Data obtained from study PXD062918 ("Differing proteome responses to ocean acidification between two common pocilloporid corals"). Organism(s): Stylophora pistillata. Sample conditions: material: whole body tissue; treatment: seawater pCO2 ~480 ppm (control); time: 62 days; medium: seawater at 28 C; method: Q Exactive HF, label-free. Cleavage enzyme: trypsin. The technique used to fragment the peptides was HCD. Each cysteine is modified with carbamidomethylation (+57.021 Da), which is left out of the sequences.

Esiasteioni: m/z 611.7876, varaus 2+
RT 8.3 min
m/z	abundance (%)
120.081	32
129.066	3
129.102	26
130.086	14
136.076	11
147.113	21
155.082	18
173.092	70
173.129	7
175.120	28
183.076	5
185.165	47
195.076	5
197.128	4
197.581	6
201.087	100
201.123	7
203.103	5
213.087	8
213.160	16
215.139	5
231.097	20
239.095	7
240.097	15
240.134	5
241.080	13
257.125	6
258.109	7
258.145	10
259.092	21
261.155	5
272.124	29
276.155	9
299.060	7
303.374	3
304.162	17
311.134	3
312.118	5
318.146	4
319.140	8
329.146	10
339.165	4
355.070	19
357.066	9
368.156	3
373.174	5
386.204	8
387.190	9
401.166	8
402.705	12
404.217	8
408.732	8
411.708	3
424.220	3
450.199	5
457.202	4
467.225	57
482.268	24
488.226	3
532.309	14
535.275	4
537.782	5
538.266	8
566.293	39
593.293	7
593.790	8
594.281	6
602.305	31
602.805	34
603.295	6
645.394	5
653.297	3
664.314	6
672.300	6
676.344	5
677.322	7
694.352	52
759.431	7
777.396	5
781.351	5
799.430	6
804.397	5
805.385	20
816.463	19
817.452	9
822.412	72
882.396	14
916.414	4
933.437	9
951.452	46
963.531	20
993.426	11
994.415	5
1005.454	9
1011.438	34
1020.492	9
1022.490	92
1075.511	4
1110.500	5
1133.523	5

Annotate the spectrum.
- 175.120: y1
- 304.162: y2
- 467.225: y3
- 566.293: y4
- 694.352: y5
- 822.412: y6
- 411.708: y6²⁺
- 951.452: y7
- 1022.490: y8
- 201.087: b2
- 272.124: b3
- 401.166: b4
- 450.199: y3-NH3
- 676.344: y5-H2O
- 677.322: y5-NH3
- 339.165: y5-NH3²⁺
- 804.397: y6-H2O
- 805.385: y6-NH3
- 402.705: y6-H2O²⁺
- 933.437: y7-H2O
- 1133.523: y9-H2O
- 183.076: b2-H2O
- 173.092: a2
- 373.174: a4
- 240.097: internal EQ-H2O
- 257.125: internal QQ
- 258.109: internal EQ
- 311.134: internal AEQ-H2O
- 329.146: internal AEQ
- 457.202: internal AEQQ
- 136.076: imm Y

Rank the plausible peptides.
AEAEQQVYER (near certain)

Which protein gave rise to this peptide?
Exocyst complex component (Exoc6b, A0A2B4S4G5), residues 565 to 574.

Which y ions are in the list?
y1, y2, y3, y4, y5, y6, y7 and y8.

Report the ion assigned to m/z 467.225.
For m/z 467.225, the assignment is y3: the last 3 residues (YER), charge 1+.